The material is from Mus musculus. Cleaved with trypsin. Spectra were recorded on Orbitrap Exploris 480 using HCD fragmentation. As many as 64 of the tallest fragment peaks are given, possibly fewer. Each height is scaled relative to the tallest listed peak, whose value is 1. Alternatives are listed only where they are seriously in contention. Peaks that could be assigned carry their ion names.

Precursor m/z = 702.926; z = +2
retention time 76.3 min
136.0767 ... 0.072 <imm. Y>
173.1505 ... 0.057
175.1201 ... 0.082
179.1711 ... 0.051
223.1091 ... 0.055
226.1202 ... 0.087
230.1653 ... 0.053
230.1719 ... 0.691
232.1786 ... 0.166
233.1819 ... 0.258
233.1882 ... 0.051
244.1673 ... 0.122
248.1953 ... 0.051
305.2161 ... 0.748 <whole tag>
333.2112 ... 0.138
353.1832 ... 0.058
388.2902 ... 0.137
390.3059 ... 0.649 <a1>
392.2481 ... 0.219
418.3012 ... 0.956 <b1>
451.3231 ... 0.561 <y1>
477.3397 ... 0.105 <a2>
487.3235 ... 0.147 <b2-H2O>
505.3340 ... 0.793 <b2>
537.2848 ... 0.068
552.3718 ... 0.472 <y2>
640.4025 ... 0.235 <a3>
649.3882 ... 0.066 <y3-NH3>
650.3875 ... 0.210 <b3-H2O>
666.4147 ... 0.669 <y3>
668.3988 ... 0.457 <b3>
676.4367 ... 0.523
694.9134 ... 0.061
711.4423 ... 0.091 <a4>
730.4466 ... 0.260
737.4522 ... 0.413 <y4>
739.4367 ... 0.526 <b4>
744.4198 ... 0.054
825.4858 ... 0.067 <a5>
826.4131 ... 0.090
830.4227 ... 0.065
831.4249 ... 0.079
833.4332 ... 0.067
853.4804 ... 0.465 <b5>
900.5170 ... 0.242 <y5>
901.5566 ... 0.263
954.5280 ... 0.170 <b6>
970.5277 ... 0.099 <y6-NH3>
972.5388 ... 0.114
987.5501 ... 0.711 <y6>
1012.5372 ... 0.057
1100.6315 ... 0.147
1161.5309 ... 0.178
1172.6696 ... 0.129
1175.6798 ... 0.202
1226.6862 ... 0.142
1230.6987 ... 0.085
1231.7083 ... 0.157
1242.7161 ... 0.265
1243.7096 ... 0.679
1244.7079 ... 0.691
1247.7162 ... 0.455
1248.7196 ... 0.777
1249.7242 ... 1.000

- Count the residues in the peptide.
  It contains 7 residues.

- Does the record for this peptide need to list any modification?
  Yes, a TMTpro tag on the N-terminus and a TMTpro tag on K7.

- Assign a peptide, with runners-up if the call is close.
  - [+304.2071]-ISYANTK[+304.2071] (99%)

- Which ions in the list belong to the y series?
  y1, y2, y3, y4, y5 and y6.

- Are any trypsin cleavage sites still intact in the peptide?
  Count: 0.